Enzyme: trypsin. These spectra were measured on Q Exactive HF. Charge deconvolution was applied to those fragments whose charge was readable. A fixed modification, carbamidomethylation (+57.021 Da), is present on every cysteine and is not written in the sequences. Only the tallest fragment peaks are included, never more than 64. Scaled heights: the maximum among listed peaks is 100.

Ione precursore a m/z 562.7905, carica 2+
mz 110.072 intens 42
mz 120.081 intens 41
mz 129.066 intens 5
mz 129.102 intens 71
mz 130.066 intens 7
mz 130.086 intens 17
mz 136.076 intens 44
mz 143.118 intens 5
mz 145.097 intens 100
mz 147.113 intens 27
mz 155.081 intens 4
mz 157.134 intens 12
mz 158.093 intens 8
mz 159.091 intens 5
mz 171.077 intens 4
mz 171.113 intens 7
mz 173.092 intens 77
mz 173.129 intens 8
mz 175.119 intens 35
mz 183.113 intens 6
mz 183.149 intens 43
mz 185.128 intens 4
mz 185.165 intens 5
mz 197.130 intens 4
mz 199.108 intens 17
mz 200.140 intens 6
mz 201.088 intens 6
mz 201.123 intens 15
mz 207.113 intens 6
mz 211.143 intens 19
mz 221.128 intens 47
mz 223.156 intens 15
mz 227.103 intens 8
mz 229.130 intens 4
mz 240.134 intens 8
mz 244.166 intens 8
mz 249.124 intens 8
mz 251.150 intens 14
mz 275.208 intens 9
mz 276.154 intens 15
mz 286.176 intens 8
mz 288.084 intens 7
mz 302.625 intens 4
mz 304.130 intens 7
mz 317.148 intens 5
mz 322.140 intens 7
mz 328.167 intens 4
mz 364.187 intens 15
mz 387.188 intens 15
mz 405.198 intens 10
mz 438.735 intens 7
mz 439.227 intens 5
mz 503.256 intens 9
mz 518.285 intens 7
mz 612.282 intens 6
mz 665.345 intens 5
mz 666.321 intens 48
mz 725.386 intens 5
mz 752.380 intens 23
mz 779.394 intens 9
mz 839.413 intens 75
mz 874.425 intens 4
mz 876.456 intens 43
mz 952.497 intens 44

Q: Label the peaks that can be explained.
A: imm F = 120.081, y1-H2O = 129.102, y1-NH3 = 130.086, a2 = 145.097, y1 = 147.113, b2-H2O = 155.081, AI-CO internal = 157.134, b2 = 173.092, IS-CO internal = 173.129, IS-H2O internal = 183.113, AI internal = 185.128, IS internal = 201.123, y2 = 276.154, b3 = 286.176, SSF-H2O internal = 304.130, SSF internal = 322.140, y3-H2O = 387.188, y3 = 405.198, y4 = 518.285, y5 = 665.345, y6 = 752.380, y7 = 839.413, y8 = 952.497

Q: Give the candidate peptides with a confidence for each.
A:
1) TAISSFIEEK: 0.90

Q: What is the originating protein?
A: H15 domain-containing protein (LOC100846746, I1IPZ6), residues 35 to 44.

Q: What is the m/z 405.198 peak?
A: Assignment for m/z 405.198: y3, i.e. the last 3 residues (EEK), charge 1+.

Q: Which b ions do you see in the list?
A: b2 and b3.

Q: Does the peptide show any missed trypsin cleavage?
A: None present.